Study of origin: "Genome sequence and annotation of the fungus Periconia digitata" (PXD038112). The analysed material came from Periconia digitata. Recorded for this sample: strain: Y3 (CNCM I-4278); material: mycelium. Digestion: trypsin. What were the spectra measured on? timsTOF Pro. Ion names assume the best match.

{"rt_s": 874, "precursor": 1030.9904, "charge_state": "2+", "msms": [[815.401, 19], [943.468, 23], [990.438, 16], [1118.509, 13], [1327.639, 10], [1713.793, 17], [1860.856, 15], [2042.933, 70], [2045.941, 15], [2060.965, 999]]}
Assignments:
| m/z | ion |
|---|---|
| 815.40 | y6 |
| 943.47 | y7 +Q |
| 1327.64 | y10 +QQQ |
| 1713.79 | y13 +EEQ |
| 1860.86 | y14 +F |
| 990.44 | b8 |
| 1118.51 | b9 +Q |
| 2060.97 | precursor |
Top candidate: SLFEEQQQQQQQQQQR
P(correct): 90%
Calculated monoisotopic mass: 2059.9671 Da
Bonds covered: 6 of 15
Protein: ATP synthase regulation protein NCA2 (PDIGIT_LOCUS13843, A0A9W4URS3)
Protein positions: 97-112
Neutral mass: 2059.966 Da